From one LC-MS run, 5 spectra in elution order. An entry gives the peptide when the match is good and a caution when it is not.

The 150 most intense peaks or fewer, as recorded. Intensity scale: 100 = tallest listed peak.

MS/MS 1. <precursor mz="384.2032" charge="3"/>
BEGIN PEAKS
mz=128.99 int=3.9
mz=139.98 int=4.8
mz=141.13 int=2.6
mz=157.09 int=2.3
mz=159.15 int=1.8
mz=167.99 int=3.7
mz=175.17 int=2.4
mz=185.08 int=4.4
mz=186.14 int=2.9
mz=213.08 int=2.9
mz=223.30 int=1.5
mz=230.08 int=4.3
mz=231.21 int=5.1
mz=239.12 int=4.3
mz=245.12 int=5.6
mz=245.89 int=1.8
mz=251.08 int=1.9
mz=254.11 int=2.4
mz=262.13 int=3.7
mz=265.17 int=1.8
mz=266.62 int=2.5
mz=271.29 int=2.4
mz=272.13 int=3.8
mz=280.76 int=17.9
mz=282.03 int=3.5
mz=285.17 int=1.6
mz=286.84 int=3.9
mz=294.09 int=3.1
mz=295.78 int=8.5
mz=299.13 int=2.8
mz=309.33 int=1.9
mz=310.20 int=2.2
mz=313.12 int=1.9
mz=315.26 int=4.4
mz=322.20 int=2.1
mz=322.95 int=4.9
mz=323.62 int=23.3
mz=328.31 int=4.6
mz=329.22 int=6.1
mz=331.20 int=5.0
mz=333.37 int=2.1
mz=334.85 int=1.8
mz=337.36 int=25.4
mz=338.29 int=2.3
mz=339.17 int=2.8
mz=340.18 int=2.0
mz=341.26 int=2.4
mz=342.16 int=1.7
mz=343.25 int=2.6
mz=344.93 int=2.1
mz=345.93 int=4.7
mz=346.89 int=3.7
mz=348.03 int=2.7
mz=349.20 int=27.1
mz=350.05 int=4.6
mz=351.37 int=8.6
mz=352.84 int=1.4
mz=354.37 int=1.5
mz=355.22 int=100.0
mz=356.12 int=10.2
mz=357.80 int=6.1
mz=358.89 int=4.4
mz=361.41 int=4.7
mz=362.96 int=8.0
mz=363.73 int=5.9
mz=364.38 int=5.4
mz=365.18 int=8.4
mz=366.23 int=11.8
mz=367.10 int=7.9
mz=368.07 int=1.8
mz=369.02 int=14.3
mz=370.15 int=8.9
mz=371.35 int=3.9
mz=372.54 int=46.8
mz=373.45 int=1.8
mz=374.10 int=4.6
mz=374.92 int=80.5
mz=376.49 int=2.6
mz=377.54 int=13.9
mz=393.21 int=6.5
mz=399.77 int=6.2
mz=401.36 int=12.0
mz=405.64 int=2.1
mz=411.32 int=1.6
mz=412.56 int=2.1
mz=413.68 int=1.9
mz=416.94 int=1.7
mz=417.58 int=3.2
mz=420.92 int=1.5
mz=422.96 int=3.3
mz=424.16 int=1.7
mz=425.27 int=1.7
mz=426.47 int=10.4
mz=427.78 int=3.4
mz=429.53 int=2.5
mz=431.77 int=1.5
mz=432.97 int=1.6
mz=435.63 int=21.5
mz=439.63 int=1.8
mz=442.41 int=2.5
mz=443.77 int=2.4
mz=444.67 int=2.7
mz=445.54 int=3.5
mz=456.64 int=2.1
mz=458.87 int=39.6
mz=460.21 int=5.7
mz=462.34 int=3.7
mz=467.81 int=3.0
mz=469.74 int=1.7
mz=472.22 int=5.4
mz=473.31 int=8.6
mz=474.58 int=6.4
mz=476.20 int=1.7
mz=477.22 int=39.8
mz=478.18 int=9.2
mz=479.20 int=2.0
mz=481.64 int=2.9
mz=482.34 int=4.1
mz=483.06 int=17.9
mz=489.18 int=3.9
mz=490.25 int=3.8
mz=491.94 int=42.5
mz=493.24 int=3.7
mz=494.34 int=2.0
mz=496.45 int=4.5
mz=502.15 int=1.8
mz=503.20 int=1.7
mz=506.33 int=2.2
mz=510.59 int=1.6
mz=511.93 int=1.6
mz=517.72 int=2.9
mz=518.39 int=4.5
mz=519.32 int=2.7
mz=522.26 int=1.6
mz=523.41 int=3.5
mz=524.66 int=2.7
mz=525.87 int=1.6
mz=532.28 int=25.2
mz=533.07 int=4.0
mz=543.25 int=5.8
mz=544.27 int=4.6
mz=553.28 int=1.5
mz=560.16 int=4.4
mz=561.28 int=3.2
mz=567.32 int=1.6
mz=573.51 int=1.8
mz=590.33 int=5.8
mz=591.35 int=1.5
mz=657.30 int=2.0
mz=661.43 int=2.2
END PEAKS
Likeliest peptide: N[Ammonia-loss]ALAHALQSSR (0.45)
Explained peaks: 262.13 -> y2; 349.20 -> y3; 477.22 -> y4; 590.33 -> y5; 295.78 -> y5^2+; 661.43 -> y6; 435.63 -> y8^2+; 491.94 -> y9^2+; 426.47 -> y8-H2O^2+; 350.05 -> y3 M+1; 478.18 -> y4 M+1; 591.35 -> y5 M+1

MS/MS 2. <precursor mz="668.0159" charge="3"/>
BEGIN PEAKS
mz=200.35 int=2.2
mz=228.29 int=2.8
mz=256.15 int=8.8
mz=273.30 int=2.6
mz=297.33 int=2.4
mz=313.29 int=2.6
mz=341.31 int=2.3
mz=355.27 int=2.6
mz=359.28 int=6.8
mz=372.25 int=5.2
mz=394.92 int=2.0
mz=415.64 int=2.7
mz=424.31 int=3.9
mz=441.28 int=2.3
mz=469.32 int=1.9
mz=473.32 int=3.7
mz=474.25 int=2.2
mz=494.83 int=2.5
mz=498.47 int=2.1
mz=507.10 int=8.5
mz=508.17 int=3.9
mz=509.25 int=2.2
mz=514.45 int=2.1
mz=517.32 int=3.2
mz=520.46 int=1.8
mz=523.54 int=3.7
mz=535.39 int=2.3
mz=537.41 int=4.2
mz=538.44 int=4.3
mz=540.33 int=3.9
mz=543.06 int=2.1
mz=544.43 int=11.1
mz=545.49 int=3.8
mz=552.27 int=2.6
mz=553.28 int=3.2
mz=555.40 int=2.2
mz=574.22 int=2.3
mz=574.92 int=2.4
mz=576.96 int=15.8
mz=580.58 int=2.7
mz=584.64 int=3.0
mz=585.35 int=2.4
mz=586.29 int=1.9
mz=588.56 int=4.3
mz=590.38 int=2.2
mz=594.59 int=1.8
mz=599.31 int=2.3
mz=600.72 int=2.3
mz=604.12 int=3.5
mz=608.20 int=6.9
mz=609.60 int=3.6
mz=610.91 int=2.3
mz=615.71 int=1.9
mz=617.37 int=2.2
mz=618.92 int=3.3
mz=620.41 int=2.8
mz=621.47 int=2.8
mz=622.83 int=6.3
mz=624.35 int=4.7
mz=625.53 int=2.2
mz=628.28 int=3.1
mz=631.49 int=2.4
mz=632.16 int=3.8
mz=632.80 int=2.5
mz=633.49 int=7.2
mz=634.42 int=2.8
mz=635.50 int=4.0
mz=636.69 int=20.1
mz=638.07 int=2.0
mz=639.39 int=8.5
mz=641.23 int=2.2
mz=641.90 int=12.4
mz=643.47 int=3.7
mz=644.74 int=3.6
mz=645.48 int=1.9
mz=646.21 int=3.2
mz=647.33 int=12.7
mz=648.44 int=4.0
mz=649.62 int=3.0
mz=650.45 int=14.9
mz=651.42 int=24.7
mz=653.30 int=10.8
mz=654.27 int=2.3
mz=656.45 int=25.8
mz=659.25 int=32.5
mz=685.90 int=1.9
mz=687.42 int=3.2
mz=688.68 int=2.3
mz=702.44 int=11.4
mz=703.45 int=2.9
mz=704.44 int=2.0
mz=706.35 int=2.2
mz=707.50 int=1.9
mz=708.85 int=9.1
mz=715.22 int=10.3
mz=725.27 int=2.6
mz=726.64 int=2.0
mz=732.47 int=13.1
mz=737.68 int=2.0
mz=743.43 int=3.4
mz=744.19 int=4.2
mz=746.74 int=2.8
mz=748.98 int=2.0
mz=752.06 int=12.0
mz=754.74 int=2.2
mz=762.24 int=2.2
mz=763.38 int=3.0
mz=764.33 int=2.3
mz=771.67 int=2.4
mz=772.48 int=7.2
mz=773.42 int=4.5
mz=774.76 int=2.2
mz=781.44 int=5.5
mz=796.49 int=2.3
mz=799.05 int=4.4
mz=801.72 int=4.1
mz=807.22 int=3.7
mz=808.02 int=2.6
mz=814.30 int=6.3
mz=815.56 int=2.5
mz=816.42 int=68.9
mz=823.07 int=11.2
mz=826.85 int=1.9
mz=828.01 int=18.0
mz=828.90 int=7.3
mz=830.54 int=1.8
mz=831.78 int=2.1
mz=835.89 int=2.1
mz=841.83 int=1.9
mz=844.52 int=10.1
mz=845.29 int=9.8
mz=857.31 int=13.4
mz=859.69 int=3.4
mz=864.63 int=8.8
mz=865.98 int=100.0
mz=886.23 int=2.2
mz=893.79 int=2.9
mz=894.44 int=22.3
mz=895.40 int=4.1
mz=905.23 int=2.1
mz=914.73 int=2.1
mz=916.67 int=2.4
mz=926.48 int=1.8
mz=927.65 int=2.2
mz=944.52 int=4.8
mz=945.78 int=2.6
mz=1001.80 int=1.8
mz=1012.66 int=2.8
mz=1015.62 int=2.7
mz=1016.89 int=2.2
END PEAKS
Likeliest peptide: no reliable match

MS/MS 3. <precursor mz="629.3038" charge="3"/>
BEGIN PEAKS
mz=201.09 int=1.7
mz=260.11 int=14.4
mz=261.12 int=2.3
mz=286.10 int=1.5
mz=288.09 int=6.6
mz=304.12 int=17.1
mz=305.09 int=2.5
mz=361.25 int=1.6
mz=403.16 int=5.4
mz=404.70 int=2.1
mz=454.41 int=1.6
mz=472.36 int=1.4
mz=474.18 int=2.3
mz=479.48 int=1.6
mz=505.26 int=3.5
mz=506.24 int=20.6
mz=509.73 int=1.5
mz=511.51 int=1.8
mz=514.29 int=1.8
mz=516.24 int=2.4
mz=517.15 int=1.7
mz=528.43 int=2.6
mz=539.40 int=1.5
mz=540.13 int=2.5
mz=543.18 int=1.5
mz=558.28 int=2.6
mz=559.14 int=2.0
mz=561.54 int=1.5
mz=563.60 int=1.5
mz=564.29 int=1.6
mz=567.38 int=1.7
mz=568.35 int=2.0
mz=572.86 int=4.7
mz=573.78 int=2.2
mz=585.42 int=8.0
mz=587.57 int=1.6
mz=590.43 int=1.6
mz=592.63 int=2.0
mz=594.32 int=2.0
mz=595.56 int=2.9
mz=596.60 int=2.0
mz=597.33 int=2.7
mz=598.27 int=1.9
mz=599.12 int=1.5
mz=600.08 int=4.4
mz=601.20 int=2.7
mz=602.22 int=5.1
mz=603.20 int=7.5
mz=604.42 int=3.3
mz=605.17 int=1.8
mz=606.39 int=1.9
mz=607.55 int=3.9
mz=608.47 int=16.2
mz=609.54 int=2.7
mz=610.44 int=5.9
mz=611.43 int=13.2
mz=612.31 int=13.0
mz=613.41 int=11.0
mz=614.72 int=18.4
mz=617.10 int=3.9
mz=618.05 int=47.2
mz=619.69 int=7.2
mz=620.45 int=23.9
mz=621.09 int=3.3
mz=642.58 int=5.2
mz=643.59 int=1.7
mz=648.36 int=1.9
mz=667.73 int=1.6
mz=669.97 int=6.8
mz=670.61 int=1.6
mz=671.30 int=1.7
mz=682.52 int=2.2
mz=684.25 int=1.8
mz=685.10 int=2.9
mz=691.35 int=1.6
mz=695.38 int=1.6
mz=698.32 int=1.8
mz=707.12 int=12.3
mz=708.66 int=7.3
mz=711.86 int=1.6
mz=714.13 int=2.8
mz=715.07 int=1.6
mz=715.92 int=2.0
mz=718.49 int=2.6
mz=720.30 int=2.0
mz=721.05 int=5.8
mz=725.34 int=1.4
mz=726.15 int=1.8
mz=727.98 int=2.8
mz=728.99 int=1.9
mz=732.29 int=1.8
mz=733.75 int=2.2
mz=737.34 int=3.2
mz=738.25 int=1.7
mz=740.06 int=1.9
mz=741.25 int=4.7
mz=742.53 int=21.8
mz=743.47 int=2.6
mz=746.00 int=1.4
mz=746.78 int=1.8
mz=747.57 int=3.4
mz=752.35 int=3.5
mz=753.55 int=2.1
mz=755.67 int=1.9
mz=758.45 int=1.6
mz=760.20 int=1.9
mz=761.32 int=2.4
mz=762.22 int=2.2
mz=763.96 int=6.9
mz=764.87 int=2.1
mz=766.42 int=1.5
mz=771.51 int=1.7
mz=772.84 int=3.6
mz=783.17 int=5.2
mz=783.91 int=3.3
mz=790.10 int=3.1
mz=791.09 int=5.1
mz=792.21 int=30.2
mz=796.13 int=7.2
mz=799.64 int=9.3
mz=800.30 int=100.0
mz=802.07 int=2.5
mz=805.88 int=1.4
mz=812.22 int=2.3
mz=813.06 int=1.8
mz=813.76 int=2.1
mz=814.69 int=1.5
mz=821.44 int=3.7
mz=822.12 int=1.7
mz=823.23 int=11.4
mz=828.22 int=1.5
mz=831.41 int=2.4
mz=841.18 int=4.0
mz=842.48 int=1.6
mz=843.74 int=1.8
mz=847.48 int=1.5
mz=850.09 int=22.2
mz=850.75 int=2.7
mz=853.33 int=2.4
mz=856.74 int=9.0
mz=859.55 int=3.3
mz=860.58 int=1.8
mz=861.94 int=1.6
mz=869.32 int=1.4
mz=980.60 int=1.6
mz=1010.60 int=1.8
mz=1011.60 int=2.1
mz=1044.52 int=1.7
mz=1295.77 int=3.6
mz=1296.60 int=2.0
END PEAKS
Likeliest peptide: [Carbamyl]-MLDAEDIVNTPKPDER (0.85)
Modified residues: carbamylation on the N-terminus | Molecular formula: C78H128N22O30S | Calculated mass: 1884.8887 Da
Explained peaks: 304.12 -> y2; 516.24 -> y4; 741.25 -> y6; 528.43 -> y9^2+; 642.58 -> y11^2+; 707.12 -> y12^2+; 742.53 -> y13^2+; 800.30 -> y14^2+; 288.09 -> b2; 403.16 -> b3; 474.18 -> b4; 603.20 -> b5; 831.41 -> b7; 792.21 -> b14^2+; 260.11 -> a2; 856.74 -> y15^2+ or b15^2+

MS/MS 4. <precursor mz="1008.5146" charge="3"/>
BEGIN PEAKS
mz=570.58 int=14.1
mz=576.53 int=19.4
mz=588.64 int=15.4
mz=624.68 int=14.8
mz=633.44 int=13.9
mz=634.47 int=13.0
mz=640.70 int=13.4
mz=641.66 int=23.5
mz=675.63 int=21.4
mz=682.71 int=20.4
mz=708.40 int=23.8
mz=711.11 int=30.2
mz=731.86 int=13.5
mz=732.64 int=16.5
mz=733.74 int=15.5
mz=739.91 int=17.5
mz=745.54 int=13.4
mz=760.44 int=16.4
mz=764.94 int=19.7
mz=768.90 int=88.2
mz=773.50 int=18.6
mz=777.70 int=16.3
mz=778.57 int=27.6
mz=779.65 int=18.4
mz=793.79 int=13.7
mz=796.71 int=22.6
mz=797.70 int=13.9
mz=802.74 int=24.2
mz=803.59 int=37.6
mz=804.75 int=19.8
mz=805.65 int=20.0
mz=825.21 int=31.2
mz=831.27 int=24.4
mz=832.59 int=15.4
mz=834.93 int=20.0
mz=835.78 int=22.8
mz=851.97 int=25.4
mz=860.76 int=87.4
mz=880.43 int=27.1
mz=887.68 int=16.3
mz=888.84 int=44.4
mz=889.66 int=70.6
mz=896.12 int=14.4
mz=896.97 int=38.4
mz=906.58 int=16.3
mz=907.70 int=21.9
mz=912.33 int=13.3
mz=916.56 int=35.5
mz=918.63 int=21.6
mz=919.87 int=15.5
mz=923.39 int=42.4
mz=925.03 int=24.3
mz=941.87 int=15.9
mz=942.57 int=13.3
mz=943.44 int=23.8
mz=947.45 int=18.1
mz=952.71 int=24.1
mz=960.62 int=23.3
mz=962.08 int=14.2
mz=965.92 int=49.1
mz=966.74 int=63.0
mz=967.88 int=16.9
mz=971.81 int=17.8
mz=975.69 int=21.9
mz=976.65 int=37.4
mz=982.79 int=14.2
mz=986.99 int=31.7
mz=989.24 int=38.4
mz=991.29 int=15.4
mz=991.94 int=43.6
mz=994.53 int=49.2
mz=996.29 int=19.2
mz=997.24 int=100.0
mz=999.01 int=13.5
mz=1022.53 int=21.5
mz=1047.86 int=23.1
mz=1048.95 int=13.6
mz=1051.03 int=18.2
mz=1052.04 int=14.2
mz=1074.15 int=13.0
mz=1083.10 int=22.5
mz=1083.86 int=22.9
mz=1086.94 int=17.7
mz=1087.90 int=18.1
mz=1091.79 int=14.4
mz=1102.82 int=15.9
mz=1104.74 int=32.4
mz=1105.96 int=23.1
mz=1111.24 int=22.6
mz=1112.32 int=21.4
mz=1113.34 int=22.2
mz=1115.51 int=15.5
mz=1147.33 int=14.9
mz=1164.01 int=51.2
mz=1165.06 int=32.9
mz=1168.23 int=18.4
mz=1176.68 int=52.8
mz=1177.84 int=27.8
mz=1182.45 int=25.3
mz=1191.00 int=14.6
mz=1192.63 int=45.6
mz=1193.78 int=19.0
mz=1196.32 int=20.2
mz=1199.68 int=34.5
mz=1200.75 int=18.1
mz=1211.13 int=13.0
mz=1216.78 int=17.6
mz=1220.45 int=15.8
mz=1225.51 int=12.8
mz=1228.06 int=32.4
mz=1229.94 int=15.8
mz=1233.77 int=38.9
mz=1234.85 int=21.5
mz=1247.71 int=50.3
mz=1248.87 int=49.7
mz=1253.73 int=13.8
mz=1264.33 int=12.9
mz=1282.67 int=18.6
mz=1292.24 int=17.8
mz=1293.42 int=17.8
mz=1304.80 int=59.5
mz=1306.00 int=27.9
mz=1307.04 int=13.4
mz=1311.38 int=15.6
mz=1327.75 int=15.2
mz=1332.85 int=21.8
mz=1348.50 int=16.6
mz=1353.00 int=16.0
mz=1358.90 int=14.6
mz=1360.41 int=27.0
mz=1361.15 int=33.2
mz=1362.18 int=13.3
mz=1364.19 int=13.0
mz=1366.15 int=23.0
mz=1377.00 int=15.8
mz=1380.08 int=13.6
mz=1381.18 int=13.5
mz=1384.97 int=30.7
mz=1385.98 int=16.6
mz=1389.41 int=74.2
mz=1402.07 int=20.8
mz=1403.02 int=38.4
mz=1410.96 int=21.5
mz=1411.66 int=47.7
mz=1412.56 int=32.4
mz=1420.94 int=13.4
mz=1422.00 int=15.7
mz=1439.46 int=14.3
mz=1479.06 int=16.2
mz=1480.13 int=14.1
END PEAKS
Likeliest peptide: KALQEAHQQTLDDLQAEE[Carbamidomethyl]DKVNTLTK (0.20) / KALQEAHQQTLDDLQAEED[Carbamidomethyl]KVNTLTK (0.20) / KALQEAH[Carbamidomethyl]QQTLDDLQAEEDKVNTLTK (0.10) / KALQEAHQQTLDDLQAE[Carbamidomethyl]EDKVNTLTK (0.10)
Too few site-determining ions to place the modification firmly.
Explained peaks for the first candidate: 576.53 -> y5; 675.63 -> y6; 803.59 -> y7; 918.63 -> y8; 1104.74 -> y9; 1233.77 -> y10; 1304.80 -> y11; 773.50 -> y13^2+; 831.27 -> y14^2+; 1228.06 -> y21^2+; 1292.24 -> y22^2+; 570.58 -> b5; 778.57 -> b7; 906.58 -> b8; 796.71 -> b14^2+; 860.76 -> b15^2+; 896.12 -> b16^2+; 1111.24 -> b19^2+; 888.84 -> y15^2+ or b23^3+; 1439.46 -> b25^2+ or y25-H2O^2+; 804.75 -> y7 M+1; 1234.85 -> y10 M+1

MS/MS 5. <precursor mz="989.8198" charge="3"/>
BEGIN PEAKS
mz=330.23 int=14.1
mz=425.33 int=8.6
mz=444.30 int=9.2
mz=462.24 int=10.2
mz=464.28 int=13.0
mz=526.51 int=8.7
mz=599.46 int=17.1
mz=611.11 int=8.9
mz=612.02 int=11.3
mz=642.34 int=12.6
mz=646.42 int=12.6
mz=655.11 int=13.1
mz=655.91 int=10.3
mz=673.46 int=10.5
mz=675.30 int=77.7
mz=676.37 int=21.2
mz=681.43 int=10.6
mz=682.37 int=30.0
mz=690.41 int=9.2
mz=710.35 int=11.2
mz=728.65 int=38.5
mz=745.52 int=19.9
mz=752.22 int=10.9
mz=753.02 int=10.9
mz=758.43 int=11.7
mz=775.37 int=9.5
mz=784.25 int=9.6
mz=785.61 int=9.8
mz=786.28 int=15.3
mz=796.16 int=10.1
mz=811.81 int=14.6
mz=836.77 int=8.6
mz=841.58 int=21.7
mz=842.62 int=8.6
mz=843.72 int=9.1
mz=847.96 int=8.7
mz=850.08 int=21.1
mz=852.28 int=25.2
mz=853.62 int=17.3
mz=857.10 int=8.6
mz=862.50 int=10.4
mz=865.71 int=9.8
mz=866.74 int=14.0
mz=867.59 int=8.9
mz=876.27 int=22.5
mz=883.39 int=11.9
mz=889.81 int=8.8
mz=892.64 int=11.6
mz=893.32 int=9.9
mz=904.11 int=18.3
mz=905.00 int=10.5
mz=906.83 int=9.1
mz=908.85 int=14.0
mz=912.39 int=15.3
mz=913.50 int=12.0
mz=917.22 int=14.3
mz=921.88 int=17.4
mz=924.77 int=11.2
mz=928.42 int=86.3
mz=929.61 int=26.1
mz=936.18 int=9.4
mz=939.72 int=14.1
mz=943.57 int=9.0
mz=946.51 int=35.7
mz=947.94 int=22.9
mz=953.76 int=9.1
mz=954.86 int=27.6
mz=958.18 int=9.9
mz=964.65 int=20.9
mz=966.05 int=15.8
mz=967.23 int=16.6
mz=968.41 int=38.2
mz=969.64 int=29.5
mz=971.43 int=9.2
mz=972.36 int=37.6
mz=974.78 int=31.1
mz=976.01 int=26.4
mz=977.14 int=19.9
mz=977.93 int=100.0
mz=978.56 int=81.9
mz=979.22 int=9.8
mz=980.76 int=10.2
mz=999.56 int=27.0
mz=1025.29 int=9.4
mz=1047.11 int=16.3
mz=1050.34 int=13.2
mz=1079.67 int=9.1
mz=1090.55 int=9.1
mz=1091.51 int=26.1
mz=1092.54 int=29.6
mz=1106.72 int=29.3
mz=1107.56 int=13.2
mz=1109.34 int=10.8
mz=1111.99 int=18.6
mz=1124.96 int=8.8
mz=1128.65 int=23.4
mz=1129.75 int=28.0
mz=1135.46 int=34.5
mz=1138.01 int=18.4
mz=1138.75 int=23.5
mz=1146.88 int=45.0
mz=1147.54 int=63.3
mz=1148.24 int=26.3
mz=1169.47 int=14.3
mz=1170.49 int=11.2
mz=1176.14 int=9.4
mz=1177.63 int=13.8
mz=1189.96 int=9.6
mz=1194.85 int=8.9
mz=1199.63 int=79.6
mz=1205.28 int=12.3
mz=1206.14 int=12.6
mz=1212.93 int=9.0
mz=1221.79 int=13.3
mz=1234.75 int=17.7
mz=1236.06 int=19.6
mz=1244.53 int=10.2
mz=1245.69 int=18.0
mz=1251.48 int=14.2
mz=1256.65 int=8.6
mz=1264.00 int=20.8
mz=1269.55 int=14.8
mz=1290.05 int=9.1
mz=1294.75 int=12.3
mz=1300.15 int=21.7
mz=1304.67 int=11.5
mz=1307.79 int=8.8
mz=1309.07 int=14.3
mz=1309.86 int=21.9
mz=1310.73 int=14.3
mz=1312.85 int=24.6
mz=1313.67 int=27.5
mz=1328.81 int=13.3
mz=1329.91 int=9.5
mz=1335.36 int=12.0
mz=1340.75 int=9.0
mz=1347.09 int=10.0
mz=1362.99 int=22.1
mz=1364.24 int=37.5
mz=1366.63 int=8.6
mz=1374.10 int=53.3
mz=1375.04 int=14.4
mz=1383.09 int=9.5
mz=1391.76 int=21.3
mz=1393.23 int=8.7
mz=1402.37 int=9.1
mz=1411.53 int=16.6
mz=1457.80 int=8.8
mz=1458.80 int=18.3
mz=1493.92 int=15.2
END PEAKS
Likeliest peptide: none found

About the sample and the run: The sample material stems from Mus musculus. Experimental condition: strain: C57BL/6J; material: soleus muscle; treatment: hindlimb unloading. The digestion used trypsin. Instrument = LTQ Orbitrap Elite. The fragment scans are low resolution (about ±0.5 m/z).